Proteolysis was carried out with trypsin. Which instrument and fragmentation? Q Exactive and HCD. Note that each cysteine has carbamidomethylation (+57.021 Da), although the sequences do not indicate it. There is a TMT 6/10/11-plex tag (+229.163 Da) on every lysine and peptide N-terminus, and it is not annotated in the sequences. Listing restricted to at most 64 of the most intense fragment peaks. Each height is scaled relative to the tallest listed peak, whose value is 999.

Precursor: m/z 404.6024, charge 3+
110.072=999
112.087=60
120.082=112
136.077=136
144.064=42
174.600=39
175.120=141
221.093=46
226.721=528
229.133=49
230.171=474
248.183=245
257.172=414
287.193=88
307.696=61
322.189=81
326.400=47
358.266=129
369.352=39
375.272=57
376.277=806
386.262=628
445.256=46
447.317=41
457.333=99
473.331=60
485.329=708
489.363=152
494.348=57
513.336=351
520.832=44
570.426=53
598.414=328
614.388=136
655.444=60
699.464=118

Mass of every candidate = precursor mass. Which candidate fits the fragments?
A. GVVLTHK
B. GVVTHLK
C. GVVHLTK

It is A, GVVLTHK. Matching b and y ions: 10 for A, 5 for B and 4 for C.

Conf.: probable
Peak annotations:
mz,ion
376.277,y1
513.336,y2
257.172,y2++
614.388,y3
307.696,y3++
287.193,b1
386.262,b2
485.329,b3
598.414,b4
699.464,b5
358.266,a2
457.333,a3
570.426,a4
110.072,H immonium
230.171,intact tag